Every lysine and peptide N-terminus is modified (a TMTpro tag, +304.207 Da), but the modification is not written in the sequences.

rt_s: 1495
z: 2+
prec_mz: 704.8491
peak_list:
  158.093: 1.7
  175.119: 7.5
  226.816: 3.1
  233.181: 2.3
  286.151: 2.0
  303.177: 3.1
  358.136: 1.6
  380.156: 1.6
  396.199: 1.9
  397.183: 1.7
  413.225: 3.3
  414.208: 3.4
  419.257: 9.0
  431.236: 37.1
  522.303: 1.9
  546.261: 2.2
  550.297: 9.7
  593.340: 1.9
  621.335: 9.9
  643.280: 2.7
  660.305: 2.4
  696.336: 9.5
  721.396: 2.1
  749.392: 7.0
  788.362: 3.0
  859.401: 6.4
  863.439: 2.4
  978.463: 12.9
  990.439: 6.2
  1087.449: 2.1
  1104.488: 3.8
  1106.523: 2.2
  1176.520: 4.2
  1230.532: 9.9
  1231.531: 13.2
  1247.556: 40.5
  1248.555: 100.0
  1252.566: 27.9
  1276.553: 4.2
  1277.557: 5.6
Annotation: [(158.093, "y(1)-NH3"), (175.119, "y(1)"), (286.151, "y(2)-NH3"), (303.177, "y(2)"), (358.136, "int QND"), (413.225, "y(3)-H2O"), (414.208, "y(3)-NH3"), (419.257, "b(1)"), (431.236, "y(3)"), (522.303, "a(2)"), (546.261, "y(4)"), (550.297, "b(2)"), (593.340, "a(3)"), (621.335, "b(3)"), (643.280, "y(5)-NH3"), (660.305, "y(5)"), (696.336, "precursor-NH3 2+"), (721.396, "a(4)"), (749.392, "b(4)"), (788.362, "y(6)"), (859.401, "y(7)"), (863.439, "b(5)"), (978.463, "b(6)"), (990.439, "y(8)"), (1106.523, "b(7)")]
Shortlist:
1. NMAQNDQQR: 99%
Modified residues: only the fixed ones
Molecular formula: C49[13C]7H94N18[15N]2O20S
Calculated mass: 1407.6850 Da
Error: -0.9 ppm
Matched intensity: 41%
Cleavages seen: 8 of 8
Neutral mass: 1407.684 Da
Residues the ladder does not order: none

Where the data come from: Peptides were generated by digestion with trypsin. Instrument | Orbitrap Fusion Lumos.